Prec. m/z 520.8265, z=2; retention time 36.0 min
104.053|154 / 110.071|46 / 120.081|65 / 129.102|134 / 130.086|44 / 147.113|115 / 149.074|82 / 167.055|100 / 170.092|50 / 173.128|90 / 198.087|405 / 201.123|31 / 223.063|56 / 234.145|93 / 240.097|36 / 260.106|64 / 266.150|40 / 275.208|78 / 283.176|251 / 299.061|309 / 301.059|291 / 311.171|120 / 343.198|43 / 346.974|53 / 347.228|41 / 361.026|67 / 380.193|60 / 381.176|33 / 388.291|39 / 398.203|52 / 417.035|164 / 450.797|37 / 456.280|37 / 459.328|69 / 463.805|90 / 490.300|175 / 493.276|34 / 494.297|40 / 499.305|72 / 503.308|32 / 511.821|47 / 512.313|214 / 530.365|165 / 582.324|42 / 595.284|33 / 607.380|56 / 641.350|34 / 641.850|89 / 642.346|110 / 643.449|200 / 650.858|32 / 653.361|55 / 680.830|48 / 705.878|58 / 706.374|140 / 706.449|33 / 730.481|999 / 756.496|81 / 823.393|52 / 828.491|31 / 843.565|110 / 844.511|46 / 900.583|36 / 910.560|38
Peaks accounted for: 129.102 -> y(1)-H2O; 130.086 -> y(1)-NH3; 147.113 -> y(1); 170.092 -> a(2); 173.128 -> internal LS-CO; 198.087 -> b(2); 201.123 -> internal LS; 275.208 -> y(2); 283.176 -> a(3); 311.171 -> b(3); 343.198 -> internal SLAA; 380.193 -> b(4)-H2O; 381.176 -> b(4)-NH3; 388.291 -> y(3); 398.203 -> b(4); 450.797 -> y(9)++; 459.328 -> y(4); 493.276 -> b(5)-H2O; 511.821 -> precursor-H2O++; 512.313 -> precursor-NH3++; 530.365 -> y(5); 582.324 -> b(6); 643.449 -> y(6); 653.361 -> b(7); 730.481 -> y(7); 843.565 -> y(8); 900.583 -> y(9)
What it could be:
1) [Delta:H(2)C(2)]-NGLSLAALKK - 0.90
Calculated monoisotopic mass: 1039.6390 Da
Mass error: -0.5 ppm
Matched intensity: 54%
Bond coverage: 9 of 9
Protein's organism: Homo sapiens
Precursor neutral mass: 1039.638 Da

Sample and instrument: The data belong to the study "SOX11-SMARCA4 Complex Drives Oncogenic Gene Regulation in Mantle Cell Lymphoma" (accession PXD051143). Sample origin: Homo sapiens. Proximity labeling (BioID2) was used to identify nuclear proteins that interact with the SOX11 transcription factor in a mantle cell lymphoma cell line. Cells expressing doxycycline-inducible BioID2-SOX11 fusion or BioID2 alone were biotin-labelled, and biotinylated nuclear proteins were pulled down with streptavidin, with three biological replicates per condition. Digest: trypsin. Spectra were recorded on Orbitrap Fusion Lumos using HCD fragmentation.